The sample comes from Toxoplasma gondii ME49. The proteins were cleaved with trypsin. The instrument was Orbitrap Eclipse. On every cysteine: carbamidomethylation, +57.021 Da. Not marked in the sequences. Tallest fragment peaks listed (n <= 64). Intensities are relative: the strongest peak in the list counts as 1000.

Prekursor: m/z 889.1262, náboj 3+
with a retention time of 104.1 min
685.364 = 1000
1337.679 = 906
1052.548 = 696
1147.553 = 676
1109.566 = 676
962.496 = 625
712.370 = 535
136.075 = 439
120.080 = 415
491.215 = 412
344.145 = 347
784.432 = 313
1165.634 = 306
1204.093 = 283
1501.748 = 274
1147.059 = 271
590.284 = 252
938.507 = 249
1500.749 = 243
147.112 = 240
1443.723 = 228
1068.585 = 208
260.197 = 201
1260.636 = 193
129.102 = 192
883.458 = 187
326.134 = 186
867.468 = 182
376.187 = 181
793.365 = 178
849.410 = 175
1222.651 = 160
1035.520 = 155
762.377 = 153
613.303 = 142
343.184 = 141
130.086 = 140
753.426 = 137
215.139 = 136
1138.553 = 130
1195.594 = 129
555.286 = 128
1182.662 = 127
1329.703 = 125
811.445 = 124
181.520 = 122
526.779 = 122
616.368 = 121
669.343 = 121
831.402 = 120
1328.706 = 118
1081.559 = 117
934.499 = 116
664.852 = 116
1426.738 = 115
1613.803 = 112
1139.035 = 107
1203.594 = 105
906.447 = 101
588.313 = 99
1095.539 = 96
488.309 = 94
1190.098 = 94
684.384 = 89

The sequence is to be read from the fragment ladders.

Given a precursor m/z of 889.1262 and a charge of 3+, the neutral mass equals 2664.357 Da.

y series, C-terminal residue first, counted from water plus a proton (19.018):
y1 147.112: +128.094 = K
y2 260.197: +113.085 = L/I
y4 488.309: +228.112 = perhaps D + L/I, or E + V, or M + P (order unknown)
y5 616.368: +128.059 = Q
y6 753.426: +137.058 = H
y7 867.468: +114.042 = N
y8 938.507: +71.039 = A
y9 1052.548: +114.041 = N
y10 1165.634: +113.086 = L/I
y11 1328.706: +163.072 = Y
y12 1443.723: +115.017 = D
Remaining mass between the last y ion and MH+: 1221.64 = residues left unassigned

b ions in order from the N-terminus, measured from a proton (1.007):
b? 762.377: +761.370 = residues left unassigned
b? 849.410: +87.033 = S
b? 962.496: +113.086 = L/I
b? 1109.566: +147.070 = F
b? 1222.651: +113.085 = L/I
b? 1337.679: +115.028 = D
b? 1500.749: +163.070 = Y

The steps fix [761.370]SLFLDYLNANHQ[228.112]LK, where a mass stands for residues that they leave open. Read L as L or I.

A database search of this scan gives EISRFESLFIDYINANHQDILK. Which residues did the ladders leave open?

761.370 Da is EISRFE, whose residues add up to 761.371.
228.112 Da is DI, whose residues add up to 228.111.
The peptide's calculated mass is 2664.355 Da.

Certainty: high, 99%
Ions assigned: 120.080 -> immonium F, 129.102 -> y1-H2O, 130.086 -> y1-NH3, 136.075 -> immonium Y, 147.112 -> y1, 215.139 -> a2, 260.197 -> y2, 376.187 -> FID internal, 488.309 -> y4, 526.779 -> y9^2+, 555.286 -> b9^2+, 616.368 -> y5, 664.852 -> y11^2+, 669.343 -> b11^2+, 753.426 -> y6, 762.377 -> b6, 831.402 -> b7-H2O, 849.410 -> b7, 867.468 -> y7, 883.458 -> prec-NH3^3+, 934.499 -> a8, 938.507 -> y8, 962.496 -> b8, 1035.520 -> y9-NH3, 1052.548 -> y9, 1081.559 -> y18-H2O^2+, 1109.566 -> b9, 1147.059 -> b19^2+, 1147.553 -> b19^2+ isotope, 1165.634 -> y10, 1203.594 -> b20^2+, 1204.093 -> b20^2+ isotope, 1222.651 -> b10, 1328.706 -> y11, 1329.703 -> y11 isotope, 1337.679 -> b11, 1443.723 -> y12, 1500.749 -> b12, 1501.748 -> b12 isotope